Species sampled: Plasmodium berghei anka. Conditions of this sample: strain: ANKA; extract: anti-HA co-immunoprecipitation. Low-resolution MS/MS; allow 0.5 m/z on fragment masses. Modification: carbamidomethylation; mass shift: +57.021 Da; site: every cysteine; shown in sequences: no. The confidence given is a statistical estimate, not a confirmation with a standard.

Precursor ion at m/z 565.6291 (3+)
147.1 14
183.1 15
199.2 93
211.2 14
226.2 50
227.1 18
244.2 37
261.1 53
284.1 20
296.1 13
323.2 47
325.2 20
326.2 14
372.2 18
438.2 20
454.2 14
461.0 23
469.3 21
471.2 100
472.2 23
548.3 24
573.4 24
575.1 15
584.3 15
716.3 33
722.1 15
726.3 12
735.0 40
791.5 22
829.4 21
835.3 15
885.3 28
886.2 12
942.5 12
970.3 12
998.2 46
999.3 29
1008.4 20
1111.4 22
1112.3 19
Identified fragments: y1 at 147.1, y2 at 261.1, y4 at 471.2, y5 at 584.3, y8 at 1008.4, y9(2+) at 573.4, y11(2+) at 735.0, y12(2+) at 791.5, b8 at 1111.4, y4-17 at 454.2, a2 at 199.2, y4 M+1 at 472.2, b8 M+1 at 1112.3
Candidate: IICYHNFYLPLNK (near certain, 99%)
Precursor error: +0.3 ppm; Cleavages seen: 8 of 12; Precursor neutral mass: 1693.865 Da; Order not shown by the fragments: C3-Y4, N6-Y8, P10-L11